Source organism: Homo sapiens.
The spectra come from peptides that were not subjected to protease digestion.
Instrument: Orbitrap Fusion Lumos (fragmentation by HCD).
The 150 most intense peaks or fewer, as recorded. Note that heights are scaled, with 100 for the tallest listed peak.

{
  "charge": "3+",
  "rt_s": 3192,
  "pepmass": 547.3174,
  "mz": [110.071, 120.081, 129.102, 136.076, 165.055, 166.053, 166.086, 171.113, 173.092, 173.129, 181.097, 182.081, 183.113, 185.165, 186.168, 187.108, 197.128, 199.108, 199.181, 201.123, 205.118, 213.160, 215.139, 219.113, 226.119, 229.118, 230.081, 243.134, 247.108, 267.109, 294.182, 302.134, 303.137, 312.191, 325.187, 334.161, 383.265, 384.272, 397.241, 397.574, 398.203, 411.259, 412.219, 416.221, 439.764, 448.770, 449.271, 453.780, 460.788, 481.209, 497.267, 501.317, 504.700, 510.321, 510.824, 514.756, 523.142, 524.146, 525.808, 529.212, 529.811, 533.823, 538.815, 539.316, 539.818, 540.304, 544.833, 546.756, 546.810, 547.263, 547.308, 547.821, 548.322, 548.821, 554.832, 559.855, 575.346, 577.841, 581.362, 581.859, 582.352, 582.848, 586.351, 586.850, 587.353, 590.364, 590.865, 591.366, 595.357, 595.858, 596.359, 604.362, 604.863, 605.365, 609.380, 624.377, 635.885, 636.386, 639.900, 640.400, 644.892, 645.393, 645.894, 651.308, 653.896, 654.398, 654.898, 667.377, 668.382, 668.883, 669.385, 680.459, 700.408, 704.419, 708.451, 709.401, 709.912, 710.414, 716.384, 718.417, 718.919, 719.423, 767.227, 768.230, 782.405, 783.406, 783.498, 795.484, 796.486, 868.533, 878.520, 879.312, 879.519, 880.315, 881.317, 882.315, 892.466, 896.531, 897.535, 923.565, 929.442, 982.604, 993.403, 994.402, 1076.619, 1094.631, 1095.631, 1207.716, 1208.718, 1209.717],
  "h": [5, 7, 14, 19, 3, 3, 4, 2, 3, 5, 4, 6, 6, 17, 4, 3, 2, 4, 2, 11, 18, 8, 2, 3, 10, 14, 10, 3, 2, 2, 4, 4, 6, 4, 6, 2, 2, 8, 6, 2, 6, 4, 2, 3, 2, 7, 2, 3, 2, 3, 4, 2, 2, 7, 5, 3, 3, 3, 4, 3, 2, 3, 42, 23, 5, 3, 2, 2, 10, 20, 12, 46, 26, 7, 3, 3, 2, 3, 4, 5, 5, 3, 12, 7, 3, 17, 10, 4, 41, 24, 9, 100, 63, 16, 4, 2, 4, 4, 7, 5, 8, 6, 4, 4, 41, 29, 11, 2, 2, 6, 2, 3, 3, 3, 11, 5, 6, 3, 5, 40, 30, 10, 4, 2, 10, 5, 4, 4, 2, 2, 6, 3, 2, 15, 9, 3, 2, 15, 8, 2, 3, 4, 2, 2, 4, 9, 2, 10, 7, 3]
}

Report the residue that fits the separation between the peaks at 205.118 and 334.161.
Delta = 129.043; match: glutamate (E) (residue mass 129.043).

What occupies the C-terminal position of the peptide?
Serine (S).

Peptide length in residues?
Length: 15 residues.

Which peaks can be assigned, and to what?
604.362 b11 2+
604.863 b11 2+ iso1
538.815 b10-H2O 2+
653.896 b12 2+
595.357 b11-H2O 2+
718.417 b13 2+
718.919 b13 2+ iso1
654.398 b12 2+ iso1
595.858 b11-H2O 2+ iso1
539.316 b10-H2O 2+ iso1
205.118 y2
185.165 int(LV-CO)
605.365 b11 2+ iso2
896.531 b8
229.118 int(VE)
654.898 b12 2+ iso2
708.451 b6
201.123 int(VE-CO)
719.423 b13 2+ iso2
1207.716 b11
226.119 int(PQ)
596.359 b11-H2O 2+ iso2
1094.631 b10
384.272 b3
644.892 b12-H2O 2+
897.535 b8 iso1
213.160 int(LV)
448.770 b8 2+
1208.718 b11 iso1
878.520 b8-H2O
645.393 b12-H2O 2+ iso1
325.187 int(VPQ)
539.818 b10-H2O 2+ iso2
199.108 int(TP)
411.259 int(PTLV)
294.182 int(PTL-H2O)
1076.619 b10-H2O
795.484 b7
312.191 int(PTL)
186.168 int(LV-CO) iso1
645.894 b12-H2O 2+ iso2
181.097 int(TP-H2O)
609.380 b5
187.108 y2-H2O
540.304 int(PTLVE)
1209.717 b11 iso2
680.459 a6
1095.631 b10 iso1
215.139 int(TL)
796.486 b7 iso1
449.271 b8 2+ iso1
334.161 y3
197.128 int(VP)
868.533 a8
171.113 int(TP-CO)
412.219 int(PQVS)
439.764 b8-H2O 2+
879.519 b8-H2O iso1

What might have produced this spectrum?
RKVPQVSTPTLVEVS (near certain)
Likely interfering peptide: YM(+15.99)DAVVHEI, 2+, precursor 546.76. Ions: y3 398.203, y6 667.377, y7 782.405, y8 929.442